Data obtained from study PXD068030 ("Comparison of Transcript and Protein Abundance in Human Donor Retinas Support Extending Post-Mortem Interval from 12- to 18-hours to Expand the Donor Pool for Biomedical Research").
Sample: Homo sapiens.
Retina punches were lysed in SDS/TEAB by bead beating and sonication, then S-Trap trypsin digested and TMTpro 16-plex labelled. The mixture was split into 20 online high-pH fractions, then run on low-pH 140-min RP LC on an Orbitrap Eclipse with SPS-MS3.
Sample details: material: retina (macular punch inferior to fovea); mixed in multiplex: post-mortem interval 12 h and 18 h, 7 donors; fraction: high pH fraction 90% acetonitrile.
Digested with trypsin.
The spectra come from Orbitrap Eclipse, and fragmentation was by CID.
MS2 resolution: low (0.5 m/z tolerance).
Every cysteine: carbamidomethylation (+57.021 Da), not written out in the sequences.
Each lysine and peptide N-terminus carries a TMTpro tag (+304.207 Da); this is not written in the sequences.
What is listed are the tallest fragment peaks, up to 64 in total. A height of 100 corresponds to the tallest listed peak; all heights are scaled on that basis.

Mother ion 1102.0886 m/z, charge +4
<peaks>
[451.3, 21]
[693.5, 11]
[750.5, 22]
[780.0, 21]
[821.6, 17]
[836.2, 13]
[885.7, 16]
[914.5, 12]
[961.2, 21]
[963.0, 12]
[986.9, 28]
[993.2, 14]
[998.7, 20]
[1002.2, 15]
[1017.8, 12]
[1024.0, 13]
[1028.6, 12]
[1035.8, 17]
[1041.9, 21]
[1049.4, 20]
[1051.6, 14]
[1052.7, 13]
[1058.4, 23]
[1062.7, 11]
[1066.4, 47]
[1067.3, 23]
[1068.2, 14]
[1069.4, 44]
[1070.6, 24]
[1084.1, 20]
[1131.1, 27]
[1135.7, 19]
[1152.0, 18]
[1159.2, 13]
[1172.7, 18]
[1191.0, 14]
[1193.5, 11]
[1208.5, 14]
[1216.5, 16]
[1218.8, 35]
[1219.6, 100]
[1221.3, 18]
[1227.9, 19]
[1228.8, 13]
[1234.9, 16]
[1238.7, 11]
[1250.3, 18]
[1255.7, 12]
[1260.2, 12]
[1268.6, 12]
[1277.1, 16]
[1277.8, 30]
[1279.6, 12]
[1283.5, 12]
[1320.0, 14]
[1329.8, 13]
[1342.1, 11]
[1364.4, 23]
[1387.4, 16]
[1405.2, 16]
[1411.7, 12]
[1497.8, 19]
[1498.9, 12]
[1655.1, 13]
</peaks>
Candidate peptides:
#1 MLVVLLQAN(deam)RDPDAGIDEAQVEQDAQALFQAGELK - 40%
#2 MLVVLLQ(deam)ANRDPDAGIDEAQVEQDAQALFQAGELK - 10%
#3 MLVVLLQANRDPDAGIDEAQVEQDAQALFQ(deam)AGELK - 10%
#4 MLVVLLQANRDPDAGIDEAQ(deam)VEQDAQALFQAGELK - 5%
The site of the modification is ambiguous.
Measured neutral mass: 4404.325 Da
Fragment assignments for the leading candidate:
y1 +K: 451.3
y3 +EL: 693.5
y4 +G: 750.5
y5 +A: 821.6
b8: 1172.7
b11^2 +N(deam)RD: 780.0
b21^2: 1277.8
b22^2 +E: 1342.1
y17-18^2 or b27^3: 1066.4